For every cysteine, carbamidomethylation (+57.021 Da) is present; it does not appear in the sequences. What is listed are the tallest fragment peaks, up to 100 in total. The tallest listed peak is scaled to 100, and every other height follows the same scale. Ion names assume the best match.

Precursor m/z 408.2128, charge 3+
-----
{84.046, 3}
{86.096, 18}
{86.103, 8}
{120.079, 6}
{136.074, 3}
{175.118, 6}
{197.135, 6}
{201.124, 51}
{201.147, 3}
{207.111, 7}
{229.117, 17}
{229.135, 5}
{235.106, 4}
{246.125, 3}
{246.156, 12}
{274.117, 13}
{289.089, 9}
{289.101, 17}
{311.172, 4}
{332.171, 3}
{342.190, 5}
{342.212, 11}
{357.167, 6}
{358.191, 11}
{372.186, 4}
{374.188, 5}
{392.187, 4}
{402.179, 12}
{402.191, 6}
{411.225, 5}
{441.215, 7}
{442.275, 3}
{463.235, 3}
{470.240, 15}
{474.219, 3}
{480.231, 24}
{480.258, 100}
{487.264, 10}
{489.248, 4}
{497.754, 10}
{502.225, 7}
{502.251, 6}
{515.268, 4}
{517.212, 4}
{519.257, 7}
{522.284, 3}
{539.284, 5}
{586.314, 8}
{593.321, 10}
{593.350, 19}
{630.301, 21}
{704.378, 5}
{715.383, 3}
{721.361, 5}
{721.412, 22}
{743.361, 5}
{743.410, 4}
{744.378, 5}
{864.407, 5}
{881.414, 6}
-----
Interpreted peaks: 175.118: y1; 246.156: y2; 480.258: y4; 593.350: y5; 721.412: y6; 881.414: y7; 441.215: y7²⁺; 497.754: y8²⁺; 229.117: b2; 502.225: b4; 630.301: b5; 743.361: b6; 392.187: y3-NH3; 463.235: y4-NH3; 704.378: y6-NH3; 864.407: y7-NH3; 489.248: y8-NH3²⁺; 201.124: a2; 207.111: int. AY-CO; 235.106: int. AY; 402.179: int. ICQ; 86.096: immonium L/I; 136.074: immonium Y
Possible sequences:
#1 DIICQIAYAR (0.99)
Formula: C53H87N15O16S; Share of listed intensity explained: 58%; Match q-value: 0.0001; Source protein: Large ribosomal subunit protein uL18 (RPL5, P46777); Taxon: Homo sapiens; Precursor neutral mass: 1221.617 Da

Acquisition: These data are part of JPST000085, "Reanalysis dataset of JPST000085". Organism(s): Homo sapiens. Sample details: strain: 585A1 induced pluripotent stem cell line; material: cells. Protein digestion was performed with trypsin. Instrument = TripleTOF 5600.